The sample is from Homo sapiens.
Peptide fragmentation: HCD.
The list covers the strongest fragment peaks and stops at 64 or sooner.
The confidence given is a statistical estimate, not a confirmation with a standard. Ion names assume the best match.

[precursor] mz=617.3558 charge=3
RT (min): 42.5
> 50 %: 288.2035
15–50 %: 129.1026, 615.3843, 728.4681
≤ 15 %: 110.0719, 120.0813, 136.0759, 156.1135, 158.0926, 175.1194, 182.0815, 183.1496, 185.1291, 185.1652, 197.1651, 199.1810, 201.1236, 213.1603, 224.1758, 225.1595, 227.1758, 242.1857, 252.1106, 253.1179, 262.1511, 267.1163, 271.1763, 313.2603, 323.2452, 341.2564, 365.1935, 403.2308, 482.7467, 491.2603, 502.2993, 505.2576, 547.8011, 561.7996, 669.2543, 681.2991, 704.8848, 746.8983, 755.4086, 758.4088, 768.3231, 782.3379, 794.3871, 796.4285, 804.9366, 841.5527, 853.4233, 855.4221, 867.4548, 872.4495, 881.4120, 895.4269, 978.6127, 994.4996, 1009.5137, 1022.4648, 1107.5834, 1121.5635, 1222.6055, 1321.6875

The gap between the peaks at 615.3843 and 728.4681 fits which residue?
The separation is 113.0838, consistent with leucine or isoleucine (L/I) at residue mass 113.0841.

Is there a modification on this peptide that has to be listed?
No modification to report.

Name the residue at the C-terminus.
Arginine, written R.

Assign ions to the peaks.
imm H 110.0719 | y_1-NH3+ 158.0926 | y_1+ 175.1194 | internal-IV-CO 185.1652 | internal-LI-CO 199.1810 | internal-VT 201.1236 | internal-IV 213.1603 | b_2-H2O+ 224.1758 | b_2-NH3+ 225.1595 | internal-LI 227.1758 | b_2+ 242.1857 | internal-NH 252.1106 | y_2-NH3+ 271.1763 | y_2+ 288.2035 | a_3+ 313.2603 | b_3-H2O+ 323.2452 | b_3+ 341.2564 | internal-NHL 365.1935 | y_3+ 403.2308 | y_4+ 502.2993 | b_10++ 505.2576 | b_11++ 561.7996 | y_5+ 615.3843 | y_13++ 704.8848 | y_6+ 728.4681 | y_14-NH3++ 746.8983 | y_14++ 755.4086 | b_8+ 758.4088 | y_15-NH3++ 796.4285 | y_15++ 804.9366 | y_7+ 841.5527 | b_9-NH3+ 855.4221 | b_9+ 872.4495 | y_8+ 978.6127 | b_10+ 1009.5137

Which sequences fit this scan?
{"KIVTGGSDNHLILVDLR": "almost certain"}

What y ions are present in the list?
y1, y2, y3, y4, y5, y6, y7, y8, y13, y14 and y15.

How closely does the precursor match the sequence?
Since the calculated m/z is 617.3547, the error works out to +1.8 ppm.